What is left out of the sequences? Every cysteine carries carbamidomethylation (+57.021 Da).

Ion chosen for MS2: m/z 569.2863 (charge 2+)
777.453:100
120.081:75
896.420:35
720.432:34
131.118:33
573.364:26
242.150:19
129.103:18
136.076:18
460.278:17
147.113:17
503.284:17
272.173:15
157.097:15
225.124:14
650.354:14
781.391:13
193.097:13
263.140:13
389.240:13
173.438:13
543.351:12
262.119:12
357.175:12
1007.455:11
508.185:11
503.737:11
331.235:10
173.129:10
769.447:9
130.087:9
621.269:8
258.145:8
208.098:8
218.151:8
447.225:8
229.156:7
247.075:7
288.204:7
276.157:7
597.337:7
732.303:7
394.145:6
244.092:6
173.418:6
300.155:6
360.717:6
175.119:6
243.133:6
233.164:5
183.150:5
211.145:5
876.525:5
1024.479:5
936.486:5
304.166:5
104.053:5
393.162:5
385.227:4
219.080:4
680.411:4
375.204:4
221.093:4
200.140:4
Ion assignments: 147.113 [y1 +K]; 276.157 [y2 +E]; 389.240 [y3 +L]; 503.284 [y4 +N]; 650.354 [y5 +F]; 781.391 [y6 +M]; 896.420 [y7 +D]; 1024.479 [y8 +Q]; 242.150 [b2 +LQ]; 357.175 [b3 +D]; 129.103 [y1-18]; 130.087 [y1-17]; 258.145 [y2-18]; 1007.455 [y8-17]; 503.737 [y8-18^2]; 225.124 [b2-17]; 732.303 [b6-17]; 375.204 [int. FNL]; 393.162 [int. MFN]; 394.145 [int. DMF]; 508.185 [int. DMFN]; 104.053 [immonium M]; 120.081 [immonium F]
Top candidate: LQDMFNLEK [0.99]
PTMs: none
Monoisotopic mass: 1136.5536 Da
Mass error: +3.9 ppm
Intensity explained: 40%
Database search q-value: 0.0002
Order taken from the database: none

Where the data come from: The biological source of the sample is Arabidopsis thaliana. Sample conditions: strain: T87 cell line; material: cultured cells; genotype: stably expressing 3xFLAG-10xHis-NRPE1 and GFP; extract: anti-FLAG affinity purified Pol V complex; medium: JPL3 medium. The sample was digested using trypsin. Measured on Q Exactive (HCD).